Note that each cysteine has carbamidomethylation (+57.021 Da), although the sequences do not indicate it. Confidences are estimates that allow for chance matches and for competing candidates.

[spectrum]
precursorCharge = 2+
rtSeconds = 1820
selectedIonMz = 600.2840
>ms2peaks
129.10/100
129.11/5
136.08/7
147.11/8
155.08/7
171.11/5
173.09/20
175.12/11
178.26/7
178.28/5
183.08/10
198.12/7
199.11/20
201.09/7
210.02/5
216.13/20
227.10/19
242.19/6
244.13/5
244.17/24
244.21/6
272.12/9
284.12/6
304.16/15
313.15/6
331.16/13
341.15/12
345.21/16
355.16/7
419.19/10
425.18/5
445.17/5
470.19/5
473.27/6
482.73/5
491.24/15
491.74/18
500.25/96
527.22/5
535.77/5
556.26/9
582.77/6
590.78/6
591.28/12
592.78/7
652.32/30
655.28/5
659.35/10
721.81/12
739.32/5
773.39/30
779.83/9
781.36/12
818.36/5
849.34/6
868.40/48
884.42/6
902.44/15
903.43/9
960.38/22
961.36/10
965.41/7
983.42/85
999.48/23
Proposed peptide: EAPENWQTPK
Certainty: 90%
Theoretical neutral mass: 1198.5619 Da
Matched intensity: 47%
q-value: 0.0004
Protein match: Small ribosomal subunit protein mS38 (Aurkaip1, Q9DCJ7)
Taxon: Mus musculus
Measured neutral mass: 1198.553 Da
Residues whose order the peaks leave open: none
Fragment matches: 129.10 [y1-H2O], 147.11 [y1], 173.09 [a2], 183.08 [b2-H2O], 201.09 [b2], 244.17 [y2], 341.15 [internal PEN], 345.21 [y3], 473.27 [y4], 491.24 [y8-H2O 2+], 491.74 [y8-NH3 2+], 500.25 [y8 2+], 527.22 [internal PENW], 535.77 [y9 2+], 591.28 [p-H2O 2+], 655.28 [internal PENWQ], 659.35 [y5], 773.39 [y6], 884.42 [y7-H2O], 902.44 [y7], 999.48 [y8]

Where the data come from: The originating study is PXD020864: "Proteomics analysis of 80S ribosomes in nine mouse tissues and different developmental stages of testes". The biological source of the sample is Mus musculus. The sample: material: kidney; time: adult; extract: 80S ribosome (monosome) proteins. Protease used: trypsin. MS/MS on Orbitrap Fusion Lumos, fragmentation by HCD.